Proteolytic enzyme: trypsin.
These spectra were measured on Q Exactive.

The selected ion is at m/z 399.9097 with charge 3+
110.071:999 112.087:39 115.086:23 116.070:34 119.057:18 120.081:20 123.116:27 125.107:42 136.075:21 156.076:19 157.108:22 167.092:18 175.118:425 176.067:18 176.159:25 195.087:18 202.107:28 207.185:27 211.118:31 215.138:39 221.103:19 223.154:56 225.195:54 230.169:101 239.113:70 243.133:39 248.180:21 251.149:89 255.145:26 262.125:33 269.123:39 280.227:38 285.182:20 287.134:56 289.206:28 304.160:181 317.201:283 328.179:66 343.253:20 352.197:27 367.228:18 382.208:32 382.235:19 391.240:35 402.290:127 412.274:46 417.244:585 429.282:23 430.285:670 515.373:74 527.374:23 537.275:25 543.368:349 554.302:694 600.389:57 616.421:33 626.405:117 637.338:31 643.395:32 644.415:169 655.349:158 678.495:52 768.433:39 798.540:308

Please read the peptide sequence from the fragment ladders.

Precursor m/z = 399.9097, charge = 3+, neutral mass = 1196.707 Da.

The y-ion series, read from the C-terminus, with a start of 19.018 (water plus a proton):
y1 175.118: +156.100 = R
y2 304.160: +129.042 = E
y3 417.244: +113.084 = L/I
y4 554.302: +137.058 = H
y5 655.349: +101.047 = T
y6 768.433: +113.084 = L/I
The gap from the last y ion to the whole peptide (MH+) is 429.28, which corresponds to a gap that may be L/I + S, or T + V, after taking off the terminal +229.16 (this step gives no order)

Reading from the N-terminal end, the b series starts at a proton (1.007):
b1 317.201: +316.194 = S with the terminal +229.16
b2 430.285: +113.084 = L/I
b3 543.368: +113.083 = L/I
b4 644.415: +101.047 = T

Matched peptide: (+229.16)-SLLTHLER. Calculated mass: 1196.708 Da. Caveat: nothing in these steps tells L from I.

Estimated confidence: very high, 99%
Interpreted peaks: 110.071 (Imm-H) | 112.087 (Imm-R-NH3) | 157.108 (y1-H2O) | 175.118 (y1) | 211.118 (internal TH-CO) | 215.138 (internal LT) | 221.103 (internal TH-H2O) | 223.154 (internal HL-CO) | 230.169 (tag ion) | 239.113 (internal TH) | 243.133 (internal LE) | 251.149 (internal HL) | 287.134 (y2-NH3) | 289.206 (a1) | 304.160 (y2) | 317.201 (b1) | 328.179 (y5 2+) | 352.197 (internal LTH) | 382.235 (b5-H2O 2+) | 391.240 (b5 2+) | 402.290 (a2) | 412.274 (b2-H2O) | 417.244 (y3) | 430.285 (b2) | 515.373 (a3) | 537.275 (y4-NH3) | 543.368 (b3) | 554.302 (y4) | 616.421 (a4) | 626.405 (b4-H2O) | 637.338 (y5-H2O) | 644.415 (b4) | 655.349 (y5) | 768.433 (y6)